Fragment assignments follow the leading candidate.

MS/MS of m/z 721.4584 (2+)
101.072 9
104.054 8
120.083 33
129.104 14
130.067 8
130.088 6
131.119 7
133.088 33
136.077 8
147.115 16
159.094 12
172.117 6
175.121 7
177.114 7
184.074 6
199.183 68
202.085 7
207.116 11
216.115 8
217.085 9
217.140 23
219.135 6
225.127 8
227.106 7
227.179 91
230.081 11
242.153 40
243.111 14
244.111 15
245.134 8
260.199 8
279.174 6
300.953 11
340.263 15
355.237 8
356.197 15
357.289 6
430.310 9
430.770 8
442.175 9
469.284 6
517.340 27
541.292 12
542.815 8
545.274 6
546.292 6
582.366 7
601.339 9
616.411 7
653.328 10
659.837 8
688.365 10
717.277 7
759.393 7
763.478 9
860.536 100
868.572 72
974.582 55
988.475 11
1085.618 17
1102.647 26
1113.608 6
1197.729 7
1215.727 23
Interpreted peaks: y1 (147.115), y2 (260.199), y4 (430.310), y5 (517.340), y6 (616.411), y7 (763.478), y8 (860.536), y8²⁺ (430.770), y9 (974.582), y10 (1102.647), y11 (1215.727), b2 (227.179), b3 (340.263), b5 (582.366), y1-H2O (129.104), y1-NH3 (130.088), y10-NH3 (1085.618), y10-H2O²⁺ (542.815), y11-H2O (1197.729), a2 (199.183), internal-LQ (242.153), internal-QN (243.111), internal-LLQ (355.237), internal-LQN (356.197), internal-LLQN (469.284), internal-PFVSGL (601.339), imm Q (101.072), imm F (120.083)
Candidates, best first:
#1 LLLQNPFVSGLIK (fairly confident, 90%)
PTMs: none | Theoretical neutral mass: 1440.8704 Da | Precursor error: +22.0 ppm | Matched intensity: 62% | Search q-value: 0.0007 | Protein's organism: Carnobacterium maltaromaticum | Order not shown by the fragments: G10-L11

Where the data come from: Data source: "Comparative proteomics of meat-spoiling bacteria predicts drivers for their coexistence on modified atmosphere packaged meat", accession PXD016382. Recorded for this sample: material: bacterial cells; medium: meat simulation medium; time: exponential growth phase. The enzyme used for digestion was trypsin. Setup: Q Exactive HF-X, HCD.